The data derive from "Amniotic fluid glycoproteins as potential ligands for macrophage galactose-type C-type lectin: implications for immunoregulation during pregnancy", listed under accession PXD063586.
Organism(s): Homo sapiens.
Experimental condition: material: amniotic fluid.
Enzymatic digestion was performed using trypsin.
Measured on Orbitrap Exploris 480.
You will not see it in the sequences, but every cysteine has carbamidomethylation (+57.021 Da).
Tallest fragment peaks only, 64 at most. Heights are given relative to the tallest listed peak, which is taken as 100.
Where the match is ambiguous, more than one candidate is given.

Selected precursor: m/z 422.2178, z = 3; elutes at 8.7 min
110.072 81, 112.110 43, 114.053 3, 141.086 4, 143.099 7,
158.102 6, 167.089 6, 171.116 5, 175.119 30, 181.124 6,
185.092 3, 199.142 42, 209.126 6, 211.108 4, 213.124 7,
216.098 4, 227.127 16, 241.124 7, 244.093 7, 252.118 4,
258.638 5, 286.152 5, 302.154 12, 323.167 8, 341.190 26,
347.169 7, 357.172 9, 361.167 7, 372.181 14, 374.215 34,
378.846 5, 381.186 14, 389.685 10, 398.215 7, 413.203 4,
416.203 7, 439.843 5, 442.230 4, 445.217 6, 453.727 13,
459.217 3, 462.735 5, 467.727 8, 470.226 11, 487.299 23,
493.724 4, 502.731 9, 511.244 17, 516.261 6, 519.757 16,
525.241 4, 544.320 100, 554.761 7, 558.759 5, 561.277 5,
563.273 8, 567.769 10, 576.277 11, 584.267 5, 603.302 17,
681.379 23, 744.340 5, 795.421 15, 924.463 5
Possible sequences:
1) (+26.02)-LSNENHGIAQR, 90%
Explained intensity: 68%
Cleavages seen: 9 of 10
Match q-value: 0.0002
Source protein: Inter-alpha-trypsin inhibitor heavy chain H2 (ITIH2, P19823)
Position in protein: 465-475
Peak assignments: 110.07 = Imm-H; 112.11 = a1; 175.12 = y1; 199.14 = a2; 209.13 = b2-H2O; 216.10 = int(NE-CO); 244.09 = int(NE); 286.15 = y2-NH3; 323.17 = b3-H2O; 341.19 = y6++; 361.17 = b6++; 374.22 = y3; 398.22 = y7++; 442.23 = a4; 453.73 = y8-H2O++; 462.74 = y8++; 470.23 = b4; 487.30 = y4; 511.24 = y9-NH3++; 519.76 = y9++; 544.32 = y5; 554.76 = y10-NH3++; 563.27 = y10++; 584.27 = b5; 681.38 = y6; 795.42 = y7; 924.46 = y8